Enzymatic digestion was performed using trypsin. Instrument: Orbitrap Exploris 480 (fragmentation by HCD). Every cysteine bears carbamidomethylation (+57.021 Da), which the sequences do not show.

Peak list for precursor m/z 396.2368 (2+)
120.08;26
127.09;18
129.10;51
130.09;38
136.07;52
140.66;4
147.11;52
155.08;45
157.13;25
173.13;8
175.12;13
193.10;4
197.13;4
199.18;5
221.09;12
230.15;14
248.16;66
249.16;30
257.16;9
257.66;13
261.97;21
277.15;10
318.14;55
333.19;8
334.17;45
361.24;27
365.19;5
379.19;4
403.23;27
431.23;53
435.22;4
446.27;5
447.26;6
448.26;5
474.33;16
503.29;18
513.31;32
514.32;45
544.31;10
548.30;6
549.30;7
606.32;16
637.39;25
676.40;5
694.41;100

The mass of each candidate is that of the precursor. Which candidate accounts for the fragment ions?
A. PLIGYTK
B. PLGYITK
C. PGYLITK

Selected: C, PGYLITK.

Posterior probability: 0.99
Identified fragments:
- a2, 127.09
- y1-H2O, 129.10
- y1-NH3, 130.09
- immonium Y, 136.07
- y1, 147.11
- b2, 155.08
- GY-CO internal, 193.10
- GY internal, 221.09
- y2-H2O, 230.15
- y2, 248.16
- YL-CO internal, 249.16
- YL internal, 277.15
- b3, 318.14
- GYL internal, 334.17
- y3, 361.24
- a4, 403.23
- b4, 431.23
- GYLI internal, 447.26
- y4, 474.33
- b5, 544.31
- y5, 637.39
- y6-H2O, 676.40
- y6, 694.41